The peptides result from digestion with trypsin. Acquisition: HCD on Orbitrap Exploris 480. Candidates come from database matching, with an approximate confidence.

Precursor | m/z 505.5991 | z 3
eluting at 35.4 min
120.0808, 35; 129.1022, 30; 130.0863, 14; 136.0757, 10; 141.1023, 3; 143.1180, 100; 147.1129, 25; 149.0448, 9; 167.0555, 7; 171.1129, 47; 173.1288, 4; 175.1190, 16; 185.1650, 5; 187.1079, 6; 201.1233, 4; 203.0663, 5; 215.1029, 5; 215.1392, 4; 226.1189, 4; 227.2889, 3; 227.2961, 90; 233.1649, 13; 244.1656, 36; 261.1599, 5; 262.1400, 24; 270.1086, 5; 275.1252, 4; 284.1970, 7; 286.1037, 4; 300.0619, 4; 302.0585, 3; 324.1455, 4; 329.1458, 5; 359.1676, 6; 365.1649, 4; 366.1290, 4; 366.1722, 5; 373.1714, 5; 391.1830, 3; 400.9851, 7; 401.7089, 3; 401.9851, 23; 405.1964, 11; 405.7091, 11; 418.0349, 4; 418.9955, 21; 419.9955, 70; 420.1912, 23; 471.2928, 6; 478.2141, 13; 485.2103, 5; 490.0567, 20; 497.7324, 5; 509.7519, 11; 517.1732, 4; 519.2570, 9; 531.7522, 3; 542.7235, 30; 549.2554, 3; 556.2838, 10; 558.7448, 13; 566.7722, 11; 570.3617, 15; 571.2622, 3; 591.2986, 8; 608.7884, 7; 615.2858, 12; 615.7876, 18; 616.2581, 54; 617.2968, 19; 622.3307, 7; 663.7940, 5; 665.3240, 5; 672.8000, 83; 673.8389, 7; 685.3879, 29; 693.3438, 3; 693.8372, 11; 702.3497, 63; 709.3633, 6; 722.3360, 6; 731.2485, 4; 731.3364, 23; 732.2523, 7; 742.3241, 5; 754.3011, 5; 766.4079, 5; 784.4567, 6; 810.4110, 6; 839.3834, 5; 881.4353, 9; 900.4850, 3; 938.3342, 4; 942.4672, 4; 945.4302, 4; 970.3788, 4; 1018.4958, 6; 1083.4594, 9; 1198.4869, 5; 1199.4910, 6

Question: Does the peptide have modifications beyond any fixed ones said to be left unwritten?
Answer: No, nothing to report.

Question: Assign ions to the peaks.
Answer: 120.08 [immonium F], 129.10 [y_1-H2O], 130.09 [y_1-NH3], 147.11 [y_1], 244.17 [y_2], 366.17 [b_7^2+], 471.29 [y_4], 519.26 [b_5], 570.36 [y_5], 571.26 [b_11-NH3^2+], 685.39 [y_6], 731.34 [b_7], 784.46 [y_7], 945.43 [b_9]

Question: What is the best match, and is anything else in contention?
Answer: FKGEGPDVDVNLPK
Certainty: almost certain, 99%

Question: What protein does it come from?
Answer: Neuroblast differentiation-associated protein AHNAK (AHNAK, Q09666), residues 2779 to 2792.

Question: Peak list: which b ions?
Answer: b5, b7 and b9.